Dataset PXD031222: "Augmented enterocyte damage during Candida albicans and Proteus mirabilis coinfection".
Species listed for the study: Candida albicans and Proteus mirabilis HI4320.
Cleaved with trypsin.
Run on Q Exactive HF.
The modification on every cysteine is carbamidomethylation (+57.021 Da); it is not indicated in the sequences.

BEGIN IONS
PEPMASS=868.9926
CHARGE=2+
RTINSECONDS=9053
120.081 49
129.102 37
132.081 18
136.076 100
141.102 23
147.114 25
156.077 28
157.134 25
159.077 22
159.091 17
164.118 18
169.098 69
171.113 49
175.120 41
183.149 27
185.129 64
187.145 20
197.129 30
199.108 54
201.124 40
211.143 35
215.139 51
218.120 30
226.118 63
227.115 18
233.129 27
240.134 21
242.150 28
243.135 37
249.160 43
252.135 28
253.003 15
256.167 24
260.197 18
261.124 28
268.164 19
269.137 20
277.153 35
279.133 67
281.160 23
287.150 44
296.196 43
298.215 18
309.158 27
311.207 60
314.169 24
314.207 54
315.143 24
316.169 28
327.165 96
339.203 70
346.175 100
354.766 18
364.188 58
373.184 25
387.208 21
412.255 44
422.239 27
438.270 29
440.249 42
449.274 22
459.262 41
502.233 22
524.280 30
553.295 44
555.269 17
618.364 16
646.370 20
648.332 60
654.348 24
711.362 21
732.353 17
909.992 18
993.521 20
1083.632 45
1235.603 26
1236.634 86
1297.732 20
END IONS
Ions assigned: 327.165 is b4, 199.108 is b2, 171.113 is a2, 1083.632 is y10, 412.255 is a5, 440.249 is b5, 129.102 is y1-H2O, 242.150 is a3, 252.135 is b3-H2O, 309.158 is b4-H2O, 422.239 is b5-H2O, 147.114 is y1, 654.348 is b7, 1297.732 is y12, 646.370 is y6, 260.197 is y2
Call: TPAGIVDPIQVSADILK [0.90]
Precursor mass error: -0.8 ppm | Cleavages seen: 7 of 16 | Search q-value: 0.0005 | Organism: Proteus mirabilis | Residues whose order the peaks leave open: T1-P2, A3-G4, V6-D7, P8-V11, S12-I15